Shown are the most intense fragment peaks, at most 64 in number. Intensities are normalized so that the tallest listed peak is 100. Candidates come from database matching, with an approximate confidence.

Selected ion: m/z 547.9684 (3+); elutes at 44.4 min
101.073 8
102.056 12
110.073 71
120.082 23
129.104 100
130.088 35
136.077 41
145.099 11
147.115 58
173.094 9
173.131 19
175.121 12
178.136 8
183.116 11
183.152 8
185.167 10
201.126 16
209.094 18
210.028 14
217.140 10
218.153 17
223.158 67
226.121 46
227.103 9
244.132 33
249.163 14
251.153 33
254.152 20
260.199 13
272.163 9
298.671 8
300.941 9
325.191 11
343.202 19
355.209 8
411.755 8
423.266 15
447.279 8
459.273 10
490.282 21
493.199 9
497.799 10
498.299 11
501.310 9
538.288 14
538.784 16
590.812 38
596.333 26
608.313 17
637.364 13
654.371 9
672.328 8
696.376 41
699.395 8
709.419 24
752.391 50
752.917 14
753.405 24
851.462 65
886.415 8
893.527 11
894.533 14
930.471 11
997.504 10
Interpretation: HIGMVFQRPNPFAK (secure)
Mods: none
Chemical formula: C76H116N22O17S
Monoisotopic mass: 1640.8610 Da
Precursor error: +13.6 ppm
Share of listed intensity explained: 41%
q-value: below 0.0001
Observed mass: 1640.883 Da
Order not fixed by the main ion series: G3-V5, F6-N10
Assignments: 101.073: imm. Q | 110.073: imm. H | 120.082: imm. F | 129.104: y1-18 | 130.088: y1-17 | 147.115: y1 | 183.116: y3^2 | 201.126: y2-17 | 218.153: y2 | 223.158: a2 | 251.153: b2 | 538.288: b5 | 590.812: b10^2 | 696.376: y12^2 | 752.917: y13^2

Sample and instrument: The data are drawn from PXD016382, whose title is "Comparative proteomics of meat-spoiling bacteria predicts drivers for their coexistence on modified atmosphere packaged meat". Experimental condition: material: bacterial cells; medium: meat simulation medium; time: exponential growth phase. Proteolytic enzyme: trypsin. How were the spectra acquired? On Q Exactive HF-X, using HCD.